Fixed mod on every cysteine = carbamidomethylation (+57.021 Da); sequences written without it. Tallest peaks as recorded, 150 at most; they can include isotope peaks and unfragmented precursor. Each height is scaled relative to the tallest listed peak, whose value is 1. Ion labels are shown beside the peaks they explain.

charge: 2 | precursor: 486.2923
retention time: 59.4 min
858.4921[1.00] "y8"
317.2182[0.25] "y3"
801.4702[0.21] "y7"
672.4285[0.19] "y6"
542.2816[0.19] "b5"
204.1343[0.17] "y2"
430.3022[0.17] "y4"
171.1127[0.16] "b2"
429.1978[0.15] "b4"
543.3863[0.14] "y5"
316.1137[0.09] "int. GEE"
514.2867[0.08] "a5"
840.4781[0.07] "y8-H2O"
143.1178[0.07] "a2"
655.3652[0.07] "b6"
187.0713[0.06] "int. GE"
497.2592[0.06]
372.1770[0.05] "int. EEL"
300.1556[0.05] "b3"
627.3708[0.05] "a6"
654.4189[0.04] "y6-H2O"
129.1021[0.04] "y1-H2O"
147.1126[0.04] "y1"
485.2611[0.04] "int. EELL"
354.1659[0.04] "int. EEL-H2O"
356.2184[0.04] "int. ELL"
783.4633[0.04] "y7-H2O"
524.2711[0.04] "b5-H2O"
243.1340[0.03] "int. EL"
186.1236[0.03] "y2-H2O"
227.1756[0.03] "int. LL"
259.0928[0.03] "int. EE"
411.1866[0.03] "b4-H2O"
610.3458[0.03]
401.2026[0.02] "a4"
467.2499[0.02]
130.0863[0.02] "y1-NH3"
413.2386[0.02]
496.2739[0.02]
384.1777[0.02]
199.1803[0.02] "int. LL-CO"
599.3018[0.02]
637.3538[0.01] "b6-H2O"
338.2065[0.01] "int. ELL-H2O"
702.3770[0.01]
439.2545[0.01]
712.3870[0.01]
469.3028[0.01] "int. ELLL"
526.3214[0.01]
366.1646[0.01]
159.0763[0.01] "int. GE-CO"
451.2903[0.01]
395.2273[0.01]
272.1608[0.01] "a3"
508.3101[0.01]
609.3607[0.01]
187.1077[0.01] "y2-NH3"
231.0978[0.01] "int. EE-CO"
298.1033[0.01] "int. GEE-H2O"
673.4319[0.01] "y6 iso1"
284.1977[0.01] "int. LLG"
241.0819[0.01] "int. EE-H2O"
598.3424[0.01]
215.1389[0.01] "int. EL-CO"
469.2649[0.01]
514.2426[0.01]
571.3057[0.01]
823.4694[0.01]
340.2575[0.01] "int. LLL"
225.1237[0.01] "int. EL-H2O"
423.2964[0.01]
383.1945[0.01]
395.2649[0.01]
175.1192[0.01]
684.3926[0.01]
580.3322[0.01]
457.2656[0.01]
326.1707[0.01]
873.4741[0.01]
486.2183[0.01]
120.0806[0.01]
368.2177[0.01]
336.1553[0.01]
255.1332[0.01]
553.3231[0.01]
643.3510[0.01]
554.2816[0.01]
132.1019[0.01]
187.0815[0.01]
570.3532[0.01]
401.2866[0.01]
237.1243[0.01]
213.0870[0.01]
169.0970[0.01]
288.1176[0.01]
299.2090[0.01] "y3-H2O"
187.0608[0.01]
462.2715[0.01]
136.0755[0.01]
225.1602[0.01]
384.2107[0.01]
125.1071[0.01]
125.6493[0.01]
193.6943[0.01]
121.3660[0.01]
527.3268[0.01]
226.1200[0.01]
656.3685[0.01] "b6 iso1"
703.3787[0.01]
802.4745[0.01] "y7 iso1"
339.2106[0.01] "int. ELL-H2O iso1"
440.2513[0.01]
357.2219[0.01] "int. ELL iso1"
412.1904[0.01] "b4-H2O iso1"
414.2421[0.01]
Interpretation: LGEELLLGK
Reliability: confident
Elemental formula: C44H78N10O14 | Error: +0.2 ppm | Backbone bonds with an ion: 8 of 8 | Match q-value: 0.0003 | Measured neutral mass: 970.570 Da | Order not shown by the fragments: none

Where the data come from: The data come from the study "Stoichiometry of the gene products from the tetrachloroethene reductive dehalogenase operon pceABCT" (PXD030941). Proteolytic enzyme: trypsin. These spectra were measured on Orbitrap Exploris 480.